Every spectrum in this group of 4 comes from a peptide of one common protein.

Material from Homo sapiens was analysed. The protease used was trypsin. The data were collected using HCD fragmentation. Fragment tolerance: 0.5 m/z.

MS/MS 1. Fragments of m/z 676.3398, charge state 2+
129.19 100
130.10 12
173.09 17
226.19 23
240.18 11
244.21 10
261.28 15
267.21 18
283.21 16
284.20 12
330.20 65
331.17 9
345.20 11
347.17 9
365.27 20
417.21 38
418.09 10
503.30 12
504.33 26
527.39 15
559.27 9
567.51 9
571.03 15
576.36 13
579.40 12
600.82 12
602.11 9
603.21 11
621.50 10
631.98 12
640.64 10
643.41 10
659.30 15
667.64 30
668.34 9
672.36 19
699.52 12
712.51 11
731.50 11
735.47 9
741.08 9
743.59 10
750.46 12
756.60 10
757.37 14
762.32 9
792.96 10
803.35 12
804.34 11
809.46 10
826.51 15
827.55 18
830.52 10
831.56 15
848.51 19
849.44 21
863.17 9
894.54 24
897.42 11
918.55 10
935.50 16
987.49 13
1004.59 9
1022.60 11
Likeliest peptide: AEEKYEVLENK, probability 0.99
Annotation: y1-H2O (129.19), a2 (173.09), y2-NH3 (244.21), y2 (261.28), b3 (330.20), y4 (503.30), y9++ (576.36), b5 (621.50), parent-H2O++ (667.64), y6 (731.50), b6 (750.46), b7 (849.44), y7 (894.54), y8 (1022.60)

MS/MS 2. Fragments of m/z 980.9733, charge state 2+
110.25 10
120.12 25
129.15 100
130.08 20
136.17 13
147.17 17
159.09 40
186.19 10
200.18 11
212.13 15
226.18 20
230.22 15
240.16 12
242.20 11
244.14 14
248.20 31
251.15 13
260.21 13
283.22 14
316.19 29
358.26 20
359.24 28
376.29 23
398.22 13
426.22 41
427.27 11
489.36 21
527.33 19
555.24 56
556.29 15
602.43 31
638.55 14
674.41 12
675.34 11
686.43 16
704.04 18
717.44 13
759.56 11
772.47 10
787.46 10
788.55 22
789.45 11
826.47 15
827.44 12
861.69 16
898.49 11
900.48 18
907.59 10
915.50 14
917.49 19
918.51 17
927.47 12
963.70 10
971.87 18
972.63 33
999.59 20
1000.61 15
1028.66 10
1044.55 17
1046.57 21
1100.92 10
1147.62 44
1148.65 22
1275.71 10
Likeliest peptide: [Gln->pyro-Glu]-QQWEMKTEEADLLQTK, probability 0.99
Annotation: y1-H2O (129.15), y1 (147.17), imm. W (159.09), a2 (212.13), y2-H2O (230.22), b2 (240.16), y2 (248.20), y3-H2O (358.26), y3-NH3 (359.24), y3 (376.29), a3 (398.22), b3 (426.22), b3 iso1 (427.27), y4 (489.36), a4 (527.33), b4 (555.24), b4 iso1 (556.29), y5 (602.43), y11++ (638.55), b5 (686.43), y12++ (704.04), y6 (717.44), y7 (788.55), y7 iso1 (789.45), y14++ (861.69), b7-NH3 (898.49), y8-NH3 (900.48), b7 (915.50), y8 (917.49), parent-H2O++ (971.87), b8 (1044.55), y9 (1046.57), y10 (1147.62), y10 iso1 (1148.65), y11 (1275.71)

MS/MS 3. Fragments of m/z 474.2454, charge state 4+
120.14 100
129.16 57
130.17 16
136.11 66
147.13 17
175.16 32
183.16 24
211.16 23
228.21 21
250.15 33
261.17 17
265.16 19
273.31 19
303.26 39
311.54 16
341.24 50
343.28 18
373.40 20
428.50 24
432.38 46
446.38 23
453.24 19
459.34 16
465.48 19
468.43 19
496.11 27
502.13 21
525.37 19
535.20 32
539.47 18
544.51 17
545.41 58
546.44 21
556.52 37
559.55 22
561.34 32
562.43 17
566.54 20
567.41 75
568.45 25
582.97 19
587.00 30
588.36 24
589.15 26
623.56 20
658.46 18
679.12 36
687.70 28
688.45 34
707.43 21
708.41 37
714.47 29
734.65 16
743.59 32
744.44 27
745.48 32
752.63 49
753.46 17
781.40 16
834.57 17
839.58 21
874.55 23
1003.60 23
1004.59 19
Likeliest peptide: LNYEENKEESLLEKR, probability 0.99
Annotation: imm. Y (136.11), y1 (175.16), b2-NH3 (211.16), b2 (228.21), y4++ (273.31), y2 (303.26), y3 (432.38), b7++ (446.38), y4 (545.41), y4 iso1 (546.44), y13+++ (556.52), y9++ or b9-H2O++ (566.54), y10++ (623.56), y5 (658.46), y6 (745.48), y12++ (752.63), y7 (874.55), y8 (1003.60)

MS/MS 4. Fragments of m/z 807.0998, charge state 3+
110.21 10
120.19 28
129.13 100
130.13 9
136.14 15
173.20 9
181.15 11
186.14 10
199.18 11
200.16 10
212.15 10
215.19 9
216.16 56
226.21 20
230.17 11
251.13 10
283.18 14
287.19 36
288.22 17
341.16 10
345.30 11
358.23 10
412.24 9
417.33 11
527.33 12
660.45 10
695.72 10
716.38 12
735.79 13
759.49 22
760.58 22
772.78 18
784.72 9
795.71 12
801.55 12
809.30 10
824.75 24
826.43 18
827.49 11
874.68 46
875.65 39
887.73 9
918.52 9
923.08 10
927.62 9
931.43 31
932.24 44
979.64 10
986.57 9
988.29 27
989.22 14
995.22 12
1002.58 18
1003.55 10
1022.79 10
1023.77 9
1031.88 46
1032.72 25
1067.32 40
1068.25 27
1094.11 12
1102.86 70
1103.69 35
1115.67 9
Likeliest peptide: SQAASILTKFQELKDVQDELR, probability 0.99
Annotation: imm. F (120.19), b2 (216.16), b3 (287.19), y2 (288.22), b4-NH3 (341.16), b4 (358.23), y3 (417.33), y5 (660.45), y19+++ (735.79), y6 (759.49), y13++ (824.75), y7 or y14++ (874.68), y15++ (931.43), y16++ (988.29), y8 (1002.58), y8 iso1 (1003.55), y17-H2O++ (1022.79), y17++ (1031.88), y18++ (1067.32), y19++ (1102.86), y9 (1115.67)

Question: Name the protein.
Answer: Structural maintenance of chromosomes protein 2 (SMC2, O95347).

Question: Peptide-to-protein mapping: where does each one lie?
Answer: LNYEENKEESLLEKR (468-482), SQAASILTKFQELKDVQDELR (669-689), QQWEMKTEEADLLQTK (717-732), AEEKYEVLENK (769-779).

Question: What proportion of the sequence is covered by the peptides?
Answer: Coverage = 63/1197 residues = 5%.